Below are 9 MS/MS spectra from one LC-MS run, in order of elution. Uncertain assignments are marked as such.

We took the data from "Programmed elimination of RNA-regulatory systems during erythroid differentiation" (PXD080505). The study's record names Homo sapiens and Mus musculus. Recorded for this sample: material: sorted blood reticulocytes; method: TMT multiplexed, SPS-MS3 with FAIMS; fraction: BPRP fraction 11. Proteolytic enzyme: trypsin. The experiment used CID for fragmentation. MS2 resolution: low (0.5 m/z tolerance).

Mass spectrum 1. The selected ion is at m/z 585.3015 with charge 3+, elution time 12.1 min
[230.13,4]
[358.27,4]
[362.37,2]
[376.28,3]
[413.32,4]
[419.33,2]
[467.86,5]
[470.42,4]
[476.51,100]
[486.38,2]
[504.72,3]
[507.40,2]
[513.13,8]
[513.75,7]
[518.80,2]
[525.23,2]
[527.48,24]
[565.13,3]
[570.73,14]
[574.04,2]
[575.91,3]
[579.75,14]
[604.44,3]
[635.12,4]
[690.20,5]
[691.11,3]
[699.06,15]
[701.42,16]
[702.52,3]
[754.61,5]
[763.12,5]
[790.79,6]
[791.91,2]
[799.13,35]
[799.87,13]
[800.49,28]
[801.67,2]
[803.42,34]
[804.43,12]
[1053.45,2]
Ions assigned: none
Potential peptides: unassigned

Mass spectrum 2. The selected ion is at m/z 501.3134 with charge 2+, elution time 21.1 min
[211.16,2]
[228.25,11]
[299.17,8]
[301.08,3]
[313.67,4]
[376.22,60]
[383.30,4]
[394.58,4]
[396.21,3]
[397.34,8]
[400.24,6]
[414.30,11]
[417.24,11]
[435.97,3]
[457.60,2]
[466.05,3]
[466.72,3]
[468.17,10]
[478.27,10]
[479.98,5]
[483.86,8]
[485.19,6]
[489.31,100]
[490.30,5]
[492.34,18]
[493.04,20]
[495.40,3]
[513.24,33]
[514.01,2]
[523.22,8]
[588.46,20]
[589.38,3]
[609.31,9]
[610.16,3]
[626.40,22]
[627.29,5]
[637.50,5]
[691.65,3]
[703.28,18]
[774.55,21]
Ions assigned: 376.22 y1 +K(tmt), 489.31 y2 +L, 588.46 y3 +V, 703.28 y4 +D, 774.55 y5 +A, 228.25 b2 +LN, 299.17 b3 +A, 414.30 b4 +D, 513.24 b5 +V, 626.40 b6 +L, 211.16 b2-NH3, 396.21 b4-H2O, 495.40 b5-H2O, 609.31 b6-NH3, 492.34 precursor-H2O²⁺, 490.30 y2 isotope, 589.38 y3 isotope, 610.16 b6-NH3 isotope, 627.29 b6 isotope
Potential peptides:
1. LNADVLK(tmt) (98%)

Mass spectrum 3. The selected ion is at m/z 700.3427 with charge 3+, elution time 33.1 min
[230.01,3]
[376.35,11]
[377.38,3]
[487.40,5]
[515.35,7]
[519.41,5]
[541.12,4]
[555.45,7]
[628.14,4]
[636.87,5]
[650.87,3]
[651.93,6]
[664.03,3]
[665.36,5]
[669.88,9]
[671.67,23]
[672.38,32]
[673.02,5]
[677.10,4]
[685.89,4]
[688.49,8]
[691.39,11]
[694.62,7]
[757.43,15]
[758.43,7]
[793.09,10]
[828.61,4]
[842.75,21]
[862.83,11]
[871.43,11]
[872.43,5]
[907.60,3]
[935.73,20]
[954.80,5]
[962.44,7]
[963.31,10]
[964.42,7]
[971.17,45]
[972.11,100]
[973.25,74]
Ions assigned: none
Potential peptides: no peptide assigned

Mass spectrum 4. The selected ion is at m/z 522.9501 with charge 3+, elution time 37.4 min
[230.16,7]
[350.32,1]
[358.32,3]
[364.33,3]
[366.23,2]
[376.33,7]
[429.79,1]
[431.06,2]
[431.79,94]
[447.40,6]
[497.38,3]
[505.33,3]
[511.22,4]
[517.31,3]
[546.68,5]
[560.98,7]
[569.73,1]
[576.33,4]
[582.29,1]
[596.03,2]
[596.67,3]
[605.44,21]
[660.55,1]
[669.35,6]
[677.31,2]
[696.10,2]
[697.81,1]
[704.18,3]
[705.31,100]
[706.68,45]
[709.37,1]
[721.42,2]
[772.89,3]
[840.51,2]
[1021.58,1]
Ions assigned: none
Potential peptides: unassigned

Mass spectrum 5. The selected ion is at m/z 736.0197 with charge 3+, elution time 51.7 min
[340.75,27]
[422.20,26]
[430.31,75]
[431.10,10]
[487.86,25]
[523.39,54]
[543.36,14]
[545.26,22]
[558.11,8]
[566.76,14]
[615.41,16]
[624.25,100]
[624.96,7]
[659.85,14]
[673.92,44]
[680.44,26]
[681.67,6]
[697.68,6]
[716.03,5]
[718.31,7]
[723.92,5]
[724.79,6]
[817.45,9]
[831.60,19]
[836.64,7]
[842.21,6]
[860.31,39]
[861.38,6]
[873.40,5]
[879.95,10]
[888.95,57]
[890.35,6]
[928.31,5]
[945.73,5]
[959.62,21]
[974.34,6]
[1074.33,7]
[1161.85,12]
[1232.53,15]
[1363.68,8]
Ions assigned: 430.31 y4, 545.26 y5 +D, 860.31 y7 +EW, 959.62 y8 +V, 1232.53 y11 +ASD, 1363.68 y12 +M, 543.36 b3 +(tmt)-IAE, 680.44 b4 +H, 340.75 b4²⁺, 422.20 b5²⁺ +Y, 974.34 b6 +M, 487.86 b6²⁺, 523.39 b7²⁺ +A, 566.76 b8²⁺ +S, 624.25 b9²⁺ +D, 673.92 b10²⁺ +V, 831.60 b12²⁺ +EW, 888.95 b13²⁺ +D, 615.41 b9-H2O²⁺, 879.95 b13-H2O²⁺, 861.38 y7 isotope
Potential peptides:
1. (tmt)-IAEHYMASDVEWDPTGR (99%)
Specificity: one end was not made by the enzyme

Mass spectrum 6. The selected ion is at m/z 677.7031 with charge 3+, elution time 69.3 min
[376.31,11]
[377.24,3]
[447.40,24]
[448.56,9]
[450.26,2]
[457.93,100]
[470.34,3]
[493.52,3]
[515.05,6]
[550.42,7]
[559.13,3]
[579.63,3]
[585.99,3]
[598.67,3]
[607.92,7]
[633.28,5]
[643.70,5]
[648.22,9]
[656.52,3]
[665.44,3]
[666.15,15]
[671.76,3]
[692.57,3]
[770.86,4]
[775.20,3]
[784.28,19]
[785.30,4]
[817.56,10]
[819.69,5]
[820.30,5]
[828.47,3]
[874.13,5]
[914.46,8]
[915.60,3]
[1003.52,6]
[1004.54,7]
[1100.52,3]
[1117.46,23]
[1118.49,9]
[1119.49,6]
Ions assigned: 376.31 y1 +K(tmt), 447.40 y2 +A, 633.28 y3 +W, 817.56 y5 +PS, 914.46 y6 +P, 457.93 y6²⁺, 643.70 y9²⁺ +EEN, 692.57 y10²⁺ +P, 648.22 b4, 1003.52 b7 +PEE, 1117.46 b8 +N, 607.92 b9²⁺ +P, 656.52 b10²⁺ +P, 828.47 b13²⁺ +SWA, 1100.52 b8-NH3, 784.28 b12-H2O²⁺ or b12-NH3²⁺, 377.24 y1 isotope, 448.56 y2 isotope, 915.60 y6 isotope, 1118.49 b8 isotope
Potential peptides:
1. (tmt)-IFGTPEENPPSWAK(tmt) (99%)
Specificity: one end was not made by the enzyme

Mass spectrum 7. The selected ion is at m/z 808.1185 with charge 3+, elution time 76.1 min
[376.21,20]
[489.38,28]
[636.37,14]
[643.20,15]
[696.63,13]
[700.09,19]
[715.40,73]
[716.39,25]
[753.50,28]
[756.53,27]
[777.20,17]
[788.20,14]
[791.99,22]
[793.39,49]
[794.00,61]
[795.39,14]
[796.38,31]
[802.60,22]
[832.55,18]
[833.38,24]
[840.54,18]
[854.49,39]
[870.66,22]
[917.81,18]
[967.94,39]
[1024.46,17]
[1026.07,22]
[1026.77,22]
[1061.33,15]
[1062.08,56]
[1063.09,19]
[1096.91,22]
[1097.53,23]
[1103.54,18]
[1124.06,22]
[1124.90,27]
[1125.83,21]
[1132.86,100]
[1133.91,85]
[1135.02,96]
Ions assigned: none
Potential peptides: unassigned

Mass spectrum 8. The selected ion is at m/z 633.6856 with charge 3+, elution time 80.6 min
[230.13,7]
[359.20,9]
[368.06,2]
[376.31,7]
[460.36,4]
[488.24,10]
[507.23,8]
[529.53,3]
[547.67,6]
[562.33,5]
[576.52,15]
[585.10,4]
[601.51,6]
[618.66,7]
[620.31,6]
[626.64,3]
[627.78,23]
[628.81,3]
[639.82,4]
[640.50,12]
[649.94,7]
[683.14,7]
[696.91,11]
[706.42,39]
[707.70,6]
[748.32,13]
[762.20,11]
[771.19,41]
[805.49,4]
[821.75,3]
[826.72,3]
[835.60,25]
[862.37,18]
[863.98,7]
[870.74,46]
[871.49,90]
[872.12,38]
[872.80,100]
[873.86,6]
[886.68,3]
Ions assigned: none
Potential peptides: no confident match

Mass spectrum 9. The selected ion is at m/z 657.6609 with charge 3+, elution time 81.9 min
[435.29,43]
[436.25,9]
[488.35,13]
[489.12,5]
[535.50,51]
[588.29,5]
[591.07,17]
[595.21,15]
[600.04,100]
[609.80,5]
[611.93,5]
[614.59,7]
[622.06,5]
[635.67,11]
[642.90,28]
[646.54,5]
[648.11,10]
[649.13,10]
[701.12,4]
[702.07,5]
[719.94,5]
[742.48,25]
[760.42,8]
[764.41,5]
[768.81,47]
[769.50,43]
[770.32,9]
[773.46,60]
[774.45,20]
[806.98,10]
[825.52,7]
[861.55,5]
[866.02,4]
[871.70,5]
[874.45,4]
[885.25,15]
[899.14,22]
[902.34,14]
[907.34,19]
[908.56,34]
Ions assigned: 435.29 y3 +LFR, 535.50 y8²⁺, 600.04 y9²⁺ +E, 742.48 y12²⁺ +LGD, 806.98 y13²⁺ +E, 488.35 b2 +(tmt)-EE, 773.46 b5 +LGD, 902.34 b6 +E, 768.81 b11²⁺, 825.52 b12²⁺ +L, 899.14 b13²⁺ +F, 642.90 b9-H2O²⁺, 436.25 y3 isotope, 774.45 b5 isotope
Potential peptides:
1. (tmt)-EELGDEWLTPDLFR plus a sodium ion in place of a proton (+21.982 Da), site not determined (40%)